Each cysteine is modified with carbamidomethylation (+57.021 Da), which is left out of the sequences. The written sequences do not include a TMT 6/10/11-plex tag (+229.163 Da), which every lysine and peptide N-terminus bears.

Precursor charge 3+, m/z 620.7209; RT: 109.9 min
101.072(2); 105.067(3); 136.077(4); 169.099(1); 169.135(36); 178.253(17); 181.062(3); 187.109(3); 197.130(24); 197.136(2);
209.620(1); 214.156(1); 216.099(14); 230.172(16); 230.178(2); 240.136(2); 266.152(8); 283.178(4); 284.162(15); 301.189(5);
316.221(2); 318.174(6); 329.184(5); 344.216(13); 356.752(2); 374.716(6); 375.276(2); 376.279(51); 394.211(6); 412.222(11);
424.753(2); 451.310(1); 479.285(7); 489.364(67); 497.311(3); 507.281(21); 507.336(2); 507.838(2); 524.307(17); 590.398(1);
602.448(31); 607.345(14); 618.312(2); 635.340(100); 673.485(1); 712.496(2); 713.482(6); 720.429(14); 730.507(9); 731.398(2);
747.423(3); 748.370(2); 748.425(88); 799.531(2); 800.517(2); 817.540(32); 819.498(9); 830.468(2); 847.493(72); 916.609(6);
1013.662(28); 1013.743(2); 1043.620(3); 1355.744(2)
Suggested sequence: NYQLVPVSQLLK (prob. 99%)
Theoretical neutral mass: 1859.1286 Da
Error: +6.6 ppm
Explained intensity: 88%
Protein's organism: Desulfitobacterium hafniense
Measured neutral mass: 1859.141 Da
Stretches of unproven order: none
Peak labels: 101.072 is Q immonium | 136.077 is Y immonium | 169.099 is internal-VS-H2O | 169.135 is internal-VP-CO | 187.109 is internal-VS | 197.130 is internal-VP | 216.099 is internal-SQ | 230.172 is cleaved tag | 266.152 is internal-PVS-H2O | 284.162 is internal-PVS | 316.221 is a1 | 329.184 is internal-SQL | 344.216 is b1 | 376.279 is y1 | 412.222 is internal-PVSQ | 479.285 is a2 | 489.364 is y2 | 507.281 is b2 | 507.336 is y7^2 | 507.838 is y7^2+i | 602.448 is y3 | 607.345 is a3 | 618.312 is b3-NH3 | 635.340 is b3 | 712.496 is y4-H2O | 713.482 is y4-NH3 | 720.429 is a4 | 730.507 is y4 | 731.398 is b4-NH3 | 748.425 is b4 | 799.531 is y5-H2O | 800.517 is y5-NH3 | 817.540 is y5 | 819.498 is a5 | 830.468 is b5-NH3 | 847.493 is b5 | 916.609 is y6 | 1013.662 is y7 | 1043.620 is b7

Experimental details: In terms of species, the sample is from Desulfitobacterium hafniense DCB-2. Recorded for this sample: strain: DCB-2; material: cells; extract: OFF-Gel peptide fraction; fraction: 12. enzyme=trypsin. Data were collected with HCD fragmentation on Orbitrap Fusion Lumos.